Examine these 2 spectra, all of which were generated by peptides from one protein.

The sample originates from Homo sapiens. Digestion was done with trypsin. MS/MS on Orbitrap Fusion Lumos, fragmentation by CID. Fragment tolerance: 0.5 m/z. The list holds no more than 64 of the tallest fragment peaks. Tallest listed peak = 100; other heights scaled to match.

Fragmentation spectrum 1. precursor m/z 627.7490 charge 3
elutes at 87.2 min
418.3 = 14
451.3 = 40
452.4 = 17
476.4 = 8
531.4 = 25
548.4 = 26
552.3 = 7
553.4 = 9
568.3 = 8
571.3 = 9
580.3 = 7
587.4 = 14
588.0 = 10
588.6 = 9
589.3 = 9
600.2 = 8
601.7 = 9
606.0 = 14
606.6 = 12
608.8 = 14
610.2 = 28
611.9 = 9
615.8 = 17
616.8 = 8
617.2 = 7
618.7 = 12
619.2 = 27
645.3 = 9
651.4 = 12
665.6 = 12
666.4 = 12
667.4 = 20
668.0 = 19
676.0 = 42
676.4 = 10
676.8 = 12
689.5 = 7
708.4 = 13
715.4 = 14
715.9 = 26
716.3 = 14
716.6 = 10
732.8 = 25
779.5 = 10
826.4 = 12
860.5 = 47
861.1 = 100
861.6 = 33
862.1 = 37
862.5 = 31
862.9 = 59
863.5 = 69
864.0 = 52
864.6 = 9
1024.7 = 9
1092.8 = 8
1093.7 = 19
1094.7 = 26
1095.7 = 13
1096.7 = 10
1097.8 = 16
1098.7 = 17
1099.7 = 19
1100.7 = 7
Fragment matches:
451.3 y1
580.3 y2
651.4 y3
708.4 y4
676.0 y7++
732.8 y8++
418.3 b1
531.4 b2
587.4 b5++
715.9 b8++
Best match: (tmtpro)-LLPLK(tmtpro)GAEK(tmtpro)
Est. probability: 0.99

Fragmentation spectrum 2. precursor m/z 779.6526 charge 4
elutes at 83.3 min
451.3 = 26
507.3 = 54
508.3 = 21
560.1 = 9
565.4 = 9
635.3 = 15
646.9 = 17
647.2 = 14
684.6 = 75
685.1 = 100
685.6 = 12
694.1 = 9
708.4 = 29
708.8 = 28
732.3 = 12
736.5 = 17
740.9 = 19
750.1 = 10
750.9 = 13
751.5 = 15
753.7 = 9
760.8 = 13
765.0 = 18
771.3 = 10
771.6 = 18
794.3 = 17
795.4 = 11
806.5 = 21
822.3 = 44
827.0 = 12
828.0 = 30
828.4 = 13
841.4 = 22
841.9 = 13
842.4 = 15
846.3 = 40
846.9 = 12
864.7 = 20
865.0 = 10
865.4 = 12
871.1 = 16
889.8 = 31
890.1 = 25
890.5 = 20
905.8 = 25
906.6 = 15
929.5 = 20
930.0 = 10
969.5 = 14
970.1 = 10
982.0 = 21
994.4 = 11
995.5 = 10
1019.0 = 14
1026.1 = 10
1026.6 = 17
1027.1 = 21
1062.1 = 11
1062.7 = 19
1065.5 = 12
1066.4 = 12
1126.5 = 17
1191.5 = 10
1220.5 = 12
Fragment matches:
507.3 y4
635.3 y5
736.5 y6
865.4 y7
994.4 y8
1065.5 y9
753.7 y13++
841.4 b9++
905.8 b10++
969.5 b11++
1026.1 b12++
508.3 y4 iso1
Best match: (tmtpro)-LQEDK(tmtpro)EQMAQQLAEETQGFQR
Est. probability: 0.99

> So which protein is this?
Plectin (PLEC, Q15149).